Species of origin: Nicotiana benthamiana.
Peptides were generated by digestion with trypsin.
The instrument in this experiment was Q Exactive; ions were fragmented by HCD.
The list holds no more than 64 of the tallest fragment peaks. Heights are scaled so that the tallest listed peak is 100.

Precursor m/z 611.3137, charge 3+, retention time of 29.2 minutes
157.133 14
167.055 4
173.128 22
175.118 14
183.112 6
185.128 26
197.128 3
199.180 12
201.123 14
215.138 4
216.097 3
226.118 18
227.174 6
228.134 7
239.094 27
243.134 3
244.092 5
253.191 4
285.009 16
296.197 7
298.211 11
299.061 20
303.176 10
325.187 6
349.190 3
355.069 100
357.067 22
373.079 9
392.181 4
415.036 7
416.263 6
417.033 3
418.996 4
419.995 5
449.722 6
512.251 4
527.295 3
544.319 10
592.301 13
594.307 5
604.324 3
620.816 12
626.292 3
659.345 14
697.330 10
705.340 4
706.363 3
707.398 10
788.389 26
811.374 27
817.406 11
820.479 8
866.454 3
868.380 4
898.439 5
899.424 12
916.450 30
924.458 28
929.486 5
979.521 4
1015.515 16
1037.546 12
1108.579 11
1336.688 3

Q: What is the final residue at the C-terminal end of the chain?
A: Arginine (R).

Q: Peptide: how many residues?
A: It has 15 residues.

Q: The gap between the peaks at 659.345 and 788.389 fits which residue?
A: The separation is 129.044, consistent with glutamate (E) at residue mass 129.043.

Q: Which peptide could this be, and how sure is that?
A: {"LSIYDPQVQEDQIQR": "very high"}

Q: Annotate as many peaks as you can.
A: 173.128 a2 | 175.118 y1 | 183.112 b2-H2O | 201.123 b2 | 296.197 b3-H2O | 303.176 y2 | 325.187 int. PQV | 392.181 int. IYD | 416.263 y3 | 449.722 y7-H2O^2 | 527.295 y4-NH3 | 544.319 y4 | 592.301 b5 | 620.816 y10^2 | 659.345 y5 | 788.389 y6 | 817.406 b7 | 898.439 y7-H2O | 899.424 y7-NH3 | 916.450 y7 | 1015.515 y8
Further peaks fit a co-eluting peptide: IAILNANYMAK, 2+, precursor 611.34. Ions: 185.128 b2 | 298.211 b3 | 349.190 y3 | 512.251 y4 | 626.292 y5 | 697.330 y6 | 811.374 y7 | 924.458 y8 | 1037.546 y9 | 1108.579 y10